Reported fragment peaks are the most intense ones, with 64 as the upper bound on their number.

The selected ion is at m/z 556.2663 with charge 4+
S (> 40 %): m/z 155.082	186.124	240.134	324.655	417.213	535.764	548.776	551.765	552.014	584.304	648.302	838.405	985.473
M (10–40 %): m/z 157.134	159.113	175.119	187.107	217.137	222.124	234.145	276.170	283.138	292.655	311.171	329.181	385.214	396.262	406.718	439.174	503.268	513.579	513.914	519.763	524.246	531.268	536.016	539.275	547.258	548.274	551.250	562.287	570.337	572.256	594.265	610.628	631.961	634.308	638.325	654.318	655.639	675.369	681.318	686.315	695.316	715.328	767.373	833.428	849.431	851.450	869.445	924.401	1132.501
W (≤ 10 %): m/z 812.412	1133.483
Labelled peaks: 551.250 -> y4, 648.302 -> y5 +P, 324.655 -> y5++, 417.213 -> y7++ +GK, 531.268 -> y9++ +LD, 594.265 -> y15+++, 631.961 -> y16+++ +I, 655.639 -> y17+++ +A, 329.181 -> b3 +EKA, 695.316 -> b12++, 584.304 -> y5-CH4SO, 292.655 -> y5-CH4SO++, 385.214 -> y7-CH4SO++, 240.134 -> b2-H2O, 311.171 -> b3-H2O, 572.256 -> b10-H2O++, 686.315 -> b12-H2O++, 551.765 -> precursor-H2O++++, 552.014 -> precursor-NH3++++
Candidates:
- EKAIEM(ox)GRDDLDGKPEQM(ox)K: 90%
Intensity explained: 38%; Backbone bonds with an ion: 7 of 18; Measured neutral mass: 2221.036 Da

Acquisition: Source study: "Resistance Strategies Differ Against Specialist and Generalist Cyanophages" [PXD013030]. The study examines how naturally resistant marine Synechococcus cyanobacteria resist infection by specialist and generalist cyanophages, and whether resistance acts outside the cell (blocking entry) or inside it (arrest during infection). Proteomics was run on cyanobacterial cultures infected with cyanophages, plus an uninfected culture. Sample details: organism: Synechococcus; treatment: cyanophage infection. Proteolysis was carried out with trypsin. Measured on Q Exactive (HCD).